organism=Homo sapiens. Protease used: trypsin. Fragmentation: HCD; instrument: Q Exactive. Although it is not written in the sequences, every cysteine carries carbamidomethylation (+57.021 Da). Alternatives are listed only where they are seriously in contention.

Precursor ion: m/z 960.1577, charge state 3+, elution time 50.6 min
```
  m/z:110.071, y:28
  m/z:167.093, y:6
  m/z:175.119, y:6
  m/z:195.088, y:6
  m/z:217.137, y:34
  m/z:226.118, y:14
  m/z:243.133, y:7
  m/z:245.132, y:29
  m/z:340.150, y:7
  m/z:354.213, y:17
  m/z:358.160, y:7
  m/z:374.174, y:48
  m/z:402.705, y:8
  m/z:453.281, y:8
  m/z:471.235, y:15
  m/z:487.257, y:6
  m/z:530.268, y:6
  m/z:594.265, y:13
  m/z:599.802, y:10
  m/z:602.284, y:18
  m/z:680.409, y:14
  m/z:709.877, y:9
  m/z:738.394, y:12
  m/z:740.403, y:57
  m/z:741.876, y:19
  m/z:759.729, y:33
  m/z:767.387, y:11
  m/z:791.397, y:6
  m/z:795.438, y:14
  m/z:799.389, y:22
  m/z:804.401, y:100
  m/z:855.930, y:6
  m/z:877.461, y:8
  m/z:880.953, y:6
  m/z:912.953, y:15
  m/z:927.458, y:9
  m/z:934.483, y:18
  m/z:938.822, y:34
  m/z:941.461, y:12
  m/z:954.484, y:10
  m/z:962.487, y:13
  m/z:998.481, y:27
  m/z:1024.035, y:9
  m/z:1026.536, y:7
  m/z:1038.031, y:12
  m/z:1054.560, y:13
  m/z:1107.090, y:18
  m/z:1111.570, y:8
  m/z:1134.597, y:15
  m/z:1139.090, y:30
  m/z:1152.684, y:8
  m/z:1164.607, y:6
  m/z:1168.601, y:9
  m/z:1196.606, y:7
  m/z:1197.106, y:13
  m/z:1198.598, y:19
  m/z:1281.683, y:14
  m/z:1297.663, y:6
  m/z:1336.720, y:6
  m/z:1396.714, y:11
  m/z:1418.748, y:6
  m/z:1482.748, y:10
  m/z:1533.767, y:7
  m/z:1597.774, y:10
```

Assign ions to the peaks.
175.119 is y1, 594.265 is y6, 804.401 is y8, 402.705 is y8^2, 941.461 is y9, 471.235 is y9^2, 998.481 is y10, 1111.570 is y11, 1198.598 is y12, 599.802 is y12^2, 1297.663 is y13, 1482.748 is y16, 741.876 is y16^2, 1597.774 is y17, 799.389 is y17^2, 855.930 is y18^2, 912.953 is y19^2, 962.487 is y20^2, 1026.536 is y21^2, 1139.090 is y23^2, 1196.606 is y24^2, 245.132 is b2, 374.174 is b3, 487.257 is b4, 602.284 is b5, 1054.560 is b9, 1168.601 is b10, 1281.683 is b11, 1396.714 is b12, 791.397 is b15^2, 1038.031 is b20^2, 530.268 is y6-CH4SO, 740.403 is y8-CH4SO, 877.461 is y9-CH4SO, 934.483 is y10-CH4SO, 1134.597 is y12-CH4SO, 1418.748 is y16-CH4SO, 709.877 is y16-CH4SO^2, 1533.767 is y17-CH4SO, 767.387 is y17-CH4SO^2, 880.953 is y19-CH4SO^2, 1107.090 is y23-CH4SO^2, 1164.607 is y24-CH4SO^2, 217.137 is a2, 938.822 is p-CH4SO^3, 954.484 is p-NH3^3, 167.093 is internal GH-CO, 195.088 is internal GH, 226.118 is internal PQ, 243.133 is internal LE, 340.150 is internal EID-H2O, 354.213 is internal PQK, 358.160 is internal EID, 453.281 is internal PQKV, 680.409 is internal PQKVNI, 110.071 is imm(H), 1197.106 is y24^2 iso1

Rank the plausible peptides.
  MLEIDPQKVNIN[+0.9840]GGAVSLGHPIGM[+15.9949]SGAR	99%

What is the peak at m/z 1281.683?
The peak at m/z 1281.683 belongs to b11, i.e. the first 11 residues (MLEIDPQKVNI), charge 1+.

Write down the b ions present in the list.
b2, b3, b4, b5, b9, b10, b11, b12, b15 and b20.

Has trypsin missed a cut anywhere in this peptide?
Count: 1. Location: after K8.